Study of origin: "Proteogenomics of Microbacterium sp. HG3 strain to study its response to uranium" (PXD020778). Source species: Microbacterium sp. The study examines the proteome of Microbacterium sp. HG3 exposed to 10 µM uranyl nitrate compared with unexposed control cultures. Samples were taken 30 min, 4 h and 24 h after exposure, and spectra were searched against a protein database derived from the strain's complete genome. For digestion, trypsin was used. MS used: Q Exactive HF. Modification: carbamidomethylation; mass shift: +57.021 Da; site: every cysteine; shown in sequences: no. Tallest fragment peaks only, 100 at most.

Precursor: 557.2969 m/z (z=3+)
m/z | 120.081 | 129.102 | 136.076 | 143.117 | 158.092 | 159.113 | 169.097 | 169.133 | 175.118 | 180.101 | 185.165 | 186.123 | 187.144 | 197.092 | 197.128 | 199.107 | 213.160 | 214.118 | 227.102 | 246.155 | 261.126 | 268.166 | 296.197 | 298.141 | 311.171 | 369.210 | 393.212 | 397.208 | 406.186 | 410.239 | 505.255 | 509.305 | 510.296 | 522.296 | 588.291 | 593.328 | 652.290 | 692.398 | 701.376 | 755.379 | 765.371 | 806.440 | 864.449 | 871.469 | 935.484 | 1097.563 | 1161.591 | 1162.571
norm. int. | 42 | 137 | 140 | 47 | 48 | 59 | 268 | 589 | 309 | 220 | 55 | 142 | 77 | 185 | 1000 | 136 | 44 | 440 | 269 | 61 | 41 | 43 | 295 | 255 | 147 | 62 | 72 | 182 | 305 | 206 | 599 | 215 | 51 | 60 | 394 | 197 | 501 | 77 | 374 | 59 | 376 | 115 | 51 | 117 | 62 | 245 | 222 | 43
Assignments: y1-NH3+ (158.09); internal-PV-CO (169.13); y1+ (175.12); internal-VL-CO (185.17); a2+ (186.12); b2-NH3+ (197.09); internal-PV (197.13); internal-PE-CO (199.11); internal-VL (213.16); b2+ (214.12); internal-PE (227.10); y2+ (246.16); internal-LM[+15.9949] (261.13); internal-PVV (296.20); internal-PEA (298.14); b3+ (311.17); b4-NH3+ (393.21); internal-VPEA (397.21); y3+ (406.19); b4+ (410.24); y4+ (505.26); b5+ (509.31); y5-CH4SO+ (588.29); internal-PVVPEA (593.33); y5+ (652.29); y6-CH4SO+ (701.38); y6+ (765.37); b8+ (806.44); y7+ (864.45); y8+ (935.48)
Possible peptides:
1. VNPVVPEAVLM[+15.9949]VCAR (prob. 0.99)
Mods: oxidation on M11; Formula: C72H124N20O21S2; Monoisotopic mass: 1668.8691 Da; Share of listed intensity explained: 80%; Bond coverage: 12 of 14; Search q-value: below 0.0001; Measured neutral mass: 1668.869 Da; Order not fixed by the main ion series: V1-N2, P6-E7